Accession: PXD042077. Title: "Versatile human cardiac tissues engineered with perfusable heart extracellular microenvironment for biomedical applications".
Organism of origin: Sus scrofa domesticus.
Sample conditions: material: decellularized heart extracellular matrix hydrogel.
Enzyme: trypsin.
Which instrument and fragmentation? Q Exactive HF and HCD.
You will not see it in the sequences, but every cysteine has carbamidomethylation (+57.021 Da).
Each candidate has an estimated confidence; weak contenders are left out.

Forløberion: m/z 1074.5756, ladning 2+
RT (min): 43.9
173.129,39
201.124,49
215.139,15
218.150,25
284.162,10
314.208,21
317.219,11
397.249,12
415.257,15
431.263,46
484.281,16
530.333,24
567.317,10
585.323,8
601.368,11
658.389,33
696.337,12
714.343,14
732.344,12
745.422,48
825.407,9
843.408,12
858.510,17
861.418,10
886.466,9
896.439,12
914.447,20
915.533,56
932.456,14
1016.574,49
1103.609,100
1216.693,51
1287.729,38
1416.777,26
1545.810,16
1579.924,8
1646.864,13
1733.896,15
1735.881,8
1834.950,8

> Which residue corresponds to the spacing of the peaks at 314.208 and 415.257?
The peaks are 101.049 apart, matching threonine (T) with residue mass 101.048.

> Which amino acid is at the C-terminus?
Lysine (K)

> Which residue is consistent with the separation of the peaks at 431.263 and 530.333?
Taking the difference yields 99.070, in agreement with valine (V), residue mass 99.068.

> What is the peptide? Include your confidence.
TVLTSTEEALSTGLSGAVNVAK
How sure: 99%

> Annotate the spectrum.
173.129 -> a2, 201.124 -> b2, 215.139 -> int LT, 218.150 -> y2, 314.208 -> b3, 317.219 -> y3, 397.249 -> b4-18, 415.257 -> b4, 431.263 -> y4, 484.281 -> b5-18, 530.333 -> y5, 585.323 -> b6-18, 601.368 -> y6, 658.389 -> y7, 745.422 -> y8, 843.408 -> b8-18, 858.510 -> y9, 861.418 -> b8, 914.447 -> b9-18, 915.533 -> y10, 932.456 -> b9, 1016.574 -> y11, 1103.609 -> y12, 1216.693 -> y13, 1287.729 -> y14, 1416.777 -> y15, 1545.810 -> y16, 1646.864 -> y17, 1733.896 -> y18, 1834.950 -> y19